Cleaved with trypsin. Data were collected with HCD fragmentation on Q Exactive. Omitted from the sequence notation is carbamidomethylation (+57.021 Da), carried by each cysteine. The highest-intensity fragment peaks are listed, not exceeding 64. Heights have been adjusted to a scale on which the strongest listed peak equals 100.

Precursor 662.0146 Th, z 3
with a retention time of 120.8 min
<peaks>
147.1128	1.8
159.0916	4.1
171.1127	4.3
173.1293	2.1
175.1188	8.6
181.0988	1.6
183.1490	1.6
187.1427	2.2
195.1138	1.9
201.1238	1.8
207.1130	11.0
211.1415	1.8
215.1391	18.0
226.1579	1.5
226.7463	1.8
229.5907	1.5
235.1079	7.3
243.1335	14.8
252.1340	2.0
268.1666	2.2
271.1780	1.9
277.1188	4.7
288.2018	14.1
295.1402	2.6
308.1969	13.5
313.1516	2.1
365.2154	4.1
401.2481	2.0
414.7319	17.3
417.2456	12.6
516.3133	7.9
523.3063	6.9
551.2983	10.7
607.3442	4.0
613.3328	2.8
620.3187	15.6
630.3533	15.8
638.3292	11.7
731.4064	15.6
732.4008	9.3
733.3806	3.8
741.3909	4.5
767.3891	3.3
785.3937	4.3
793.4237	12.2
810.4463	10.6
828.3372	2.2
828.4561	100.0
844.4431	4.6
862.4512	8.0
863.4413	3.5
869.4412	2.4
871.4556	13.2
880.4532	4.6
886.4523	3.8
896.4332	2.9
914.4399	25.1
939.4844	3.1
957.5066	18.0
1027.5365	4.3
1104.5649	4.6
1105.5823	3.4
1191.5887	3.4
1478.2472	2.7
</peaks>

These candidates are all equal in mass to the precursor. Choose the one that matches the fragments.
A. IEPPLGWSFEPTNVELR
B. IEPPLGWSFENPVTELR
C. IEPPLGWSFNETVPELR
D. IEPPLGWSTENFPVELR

The answer is IEPPLGWSFEPTNVELR, option A. Matched b and y fragment ions: 17 for A, 14 for B, 12 for C and 11 for D.

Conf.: 99%
Peak assignments: 159.0916 imm. W, 171.1127 int(LG), 175.1188 y1, 195.1138 int(PP), 207.1130 int(SF-CO), 215.1391 a2, 235.1079 int(SF), 243.1335 b2, 268.1666 int(PLG), 271.1780 y2-NH3, 277.1188 int(FE), 288.2018 y2, 295.1402 int(PTN-H2O), 308.1969 int(PPL), 313.1516 int(PTN), 365.2154 int(PPLG), 414.7319 y7++, 417.2456 y3, 516.3133 y4, 551.2983 int(PPLGW), 607.3442 b6, 613.3328 y5-NH3, 630.3533 y5, 638.3292 int(PPLGWS), 731.4064 y6, 793.4237 b7, 810.4463 y7-H2O, 828.4561 y7, 862.4512 b8-H2O, 871.4556 y15++, 880.4532 b8, 939.4844 y8-H2O, 957.5066 y8, 1027.5365 b9, 1104.5649 y9, 1191.5887 y10